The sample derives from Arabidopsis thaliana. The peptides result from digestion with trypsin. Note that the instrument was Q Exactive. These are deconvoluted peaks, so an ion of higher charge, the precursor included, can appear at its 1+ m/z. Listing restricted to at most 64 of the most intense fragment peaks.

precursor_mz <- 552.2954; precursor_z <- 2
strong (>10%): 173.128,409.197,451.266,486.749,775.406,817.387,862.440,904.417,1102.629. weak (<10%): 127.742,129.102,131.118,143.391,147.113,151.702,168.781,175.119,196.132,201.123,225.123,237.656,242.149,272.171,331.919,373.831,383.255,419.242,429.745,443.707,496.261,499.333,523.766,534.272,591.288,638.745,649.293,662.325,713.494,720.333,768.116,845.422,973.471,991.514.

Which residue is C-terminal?
Lysine (K)

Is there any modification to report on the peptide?
The answer is no.

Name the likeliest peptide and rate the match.
IQSLASNGWK
Probability correct: 0.99

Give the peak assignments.
- y1-H2O, 129.102
- y1, 147.113
- b2-NH3, 225.123
- b2, 242.149
- y9-H2O^2, 486.749
- y5, 591.288
- y6, 662.325
- y7, 775.406
- y8, 862.440
- y9-NH3, 973.471

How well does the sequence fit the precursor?
Error -0.8 ppm vs. calculated m/z 552.2958.

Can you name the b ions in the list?
b2.